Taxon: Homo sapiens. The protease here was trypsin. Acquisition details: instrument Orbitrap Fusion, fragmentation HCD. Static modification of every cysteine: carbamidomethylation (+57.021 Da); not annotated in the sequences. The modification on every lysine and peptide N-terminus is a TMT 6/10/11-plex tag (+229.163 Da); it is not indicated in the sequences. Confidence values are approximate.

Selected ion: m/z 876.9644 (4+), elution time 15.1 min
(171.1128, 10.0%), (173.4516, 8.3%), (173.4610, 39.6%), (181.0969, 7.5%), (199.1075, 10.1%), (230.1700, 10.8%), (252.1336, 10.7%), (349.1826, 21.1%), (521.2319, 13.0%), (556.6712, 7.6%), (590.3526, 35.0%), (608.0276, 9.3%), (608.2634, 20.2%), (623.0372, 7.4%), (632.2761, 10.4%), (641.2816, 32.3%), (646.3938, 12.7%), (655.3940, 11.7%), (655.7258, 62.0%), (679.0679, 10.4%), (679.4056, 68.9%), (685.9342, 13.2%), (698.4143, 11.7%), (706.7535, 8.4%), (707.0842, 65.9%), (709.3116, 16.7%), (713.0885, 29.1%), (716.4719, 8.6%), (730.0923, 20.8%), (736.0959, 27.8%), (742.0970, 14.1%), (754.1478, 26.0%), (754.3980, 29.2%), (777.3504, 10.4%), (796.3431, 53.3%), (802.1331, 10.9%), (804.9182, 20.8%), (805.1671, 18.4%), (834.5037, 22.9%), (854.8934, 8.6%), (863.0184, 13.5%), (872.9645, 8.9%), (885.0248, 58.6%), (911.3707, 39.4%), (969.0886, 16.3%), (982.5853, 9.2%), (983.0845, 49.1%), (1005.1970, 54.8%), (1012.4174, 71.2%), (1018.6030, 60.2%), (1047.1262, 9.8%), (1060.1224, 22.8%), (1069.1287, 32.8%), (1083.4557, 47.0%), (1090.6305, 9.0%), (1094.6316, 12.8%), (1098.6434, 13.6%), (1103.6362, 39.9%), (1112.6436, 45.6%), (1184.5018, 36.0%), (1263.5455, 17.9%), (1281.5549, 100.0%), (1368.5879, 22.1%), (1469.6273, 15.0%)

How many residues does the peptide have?
Residues: 28.

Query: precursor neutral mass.
Neutral mass = 4 × (m/z − 1.00728) = 3503.828 Da.

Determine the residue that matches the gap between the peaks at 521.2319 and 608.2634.
Observed 87.0315, residue mass 87.0320, matched to serine (S).

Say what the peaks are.
349.1826 = y3 +SSR, 521.2319 = y5 +GD, 608.2634 = y6 +S, 709.3116 = y7 +T, 796.3431 = y8 +S, 911.3707 = y9 +D, 1012.4174 = y10 +T, 1083.4557 = y11 +A, 1184.5018 = y12 +T, 1281.5549 = y13 +P, 641.2816 = y13++, 1368.5879 = y14 +S, 1469.6273 = y15 +T, 716.4719 = b2 +EK, 685.9342 = b6++, 834.5037 = b9++ +PAE, 556.6712 = b9+++, 885.0248 = b10++ +T, 590.3526 = b10+++, 983.0845 = b12++ +PV, 655.7258 = b12+++, 1018.6030 = b13++ +A, 679.4056 = b13+++, 1069.1287 = b14++ +T, 713.0885 = b14+++, 1112.6436 = b15++ +S, 742.0970 = b15+++, 1263.5455 = y13-H2O, 632.2761 = y13-H2O++, 1060.1224 = b14-H2O++, 1103.6362 = b15-H2O++, 171.1128 = int(VA), 181.0969 = int(TP-H2O), 199.1075 = int(TP), 655.3940 = int(KPAE), 230.1700 = tag ion

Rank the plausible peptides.
EKPAEKPAETPVATSPTATDSTSGDSSR
P(correct): 0.99

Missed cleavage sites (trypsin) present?
None were missed.

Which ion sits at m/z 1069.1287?
m/z 1069.1287, ion b14++, the first 14 residues (EKPAEKPAETPVAT), charge 2+.